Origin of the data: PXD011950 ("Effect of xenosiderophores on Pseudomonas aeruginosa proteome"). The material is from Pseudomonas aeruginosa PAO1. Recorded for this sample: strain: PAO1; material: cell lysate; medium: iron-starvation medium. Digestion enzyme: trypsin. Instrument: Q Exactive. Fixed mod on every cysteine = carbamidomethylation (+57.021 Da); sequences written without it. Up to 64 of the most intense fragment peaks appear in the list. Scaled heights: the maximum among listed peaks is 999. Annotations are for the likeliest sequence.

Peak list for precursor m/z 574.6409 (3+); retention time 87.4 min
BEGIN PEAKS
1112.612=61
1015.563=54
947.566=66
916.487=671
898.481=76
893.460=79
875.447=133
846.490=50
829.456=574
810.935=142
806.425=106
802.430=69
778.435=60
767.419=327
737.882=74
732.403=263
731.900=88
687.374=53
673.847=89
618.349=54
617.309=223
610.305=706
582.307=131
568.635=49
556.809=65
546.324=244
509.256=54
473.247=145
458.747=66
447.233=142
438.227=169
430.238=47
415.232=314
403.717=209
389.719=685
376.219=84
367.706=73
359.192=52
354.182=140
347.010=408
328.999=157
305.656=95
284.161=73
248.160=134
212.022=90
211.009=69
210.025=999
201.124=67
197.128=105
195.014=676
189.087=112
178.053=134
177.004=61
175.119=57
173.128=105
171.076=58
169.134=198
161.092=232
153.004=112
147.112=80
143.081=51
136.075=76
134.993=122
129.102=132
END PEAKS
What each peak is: 147.112 = y(1) +K; 248.160 = y(2) +T; 376.219 = y(3) +Q; 546.324 = y(5) +GL; 732.403 = y(6) +W; 829.456 = y(7) +P; 415.232 = y(7)++; 916.487 = y(8) +S; 458.747 = y(8)++; 1015.563 = y(9) +V; 1112.612 = y(10) +P; 556.809 = y(10)++; 731.900 = y(13)++ +GRH; 767.419 = y(14)++ +A; 810.935 = y(15)++ +S; 189.087 = b(2) +TS; 473.247 = b(5) +AGR; 610.305 = b(6) +H; 305.656 = b(6)++; 354.182 = b(7)++ +P; 806.425 = b(8) +V; 403.717 = b(8)++; 893.460 = b(9) +S; 447.233 = b(9)++; 617.309 = b(12)++ +PWG; 673.847 = b(13)++ +L; 737.882 = b(14)++ +Q; 129.102 = y(1)-H2O; 359.192 = y(3)-NH3; 898.481 = y(8)-H2O; 171.076 = b(2)-H2O; 875.447 = b(9)-H2O; 438.227 = b(9)-H2O++; 161.092 = a(2); 582.307 = a(6); 778.435 = a(8); 568.635 = precursor-H2O+++; 169.134 = PV-CO internal; 197.128 = PV internal; 284.161 = PVS internal
Suggested sequence: TSAGRHPVSPWGLQTK, probability 0.99
Theoretical neutral mass: 1720.9009 Da
Precursor mass error: -0.0 ppm
Bond coverage: 14 of 15
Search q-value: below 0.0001
Protein match: Large ribosomal subunit protein uL2 (rplB, Q9HWD8)
Protein positions: 239-254
Taxon: Pseudomonas aeruginosa
Observed mass: 1720.901 Da
Order taken from the database: G4-R5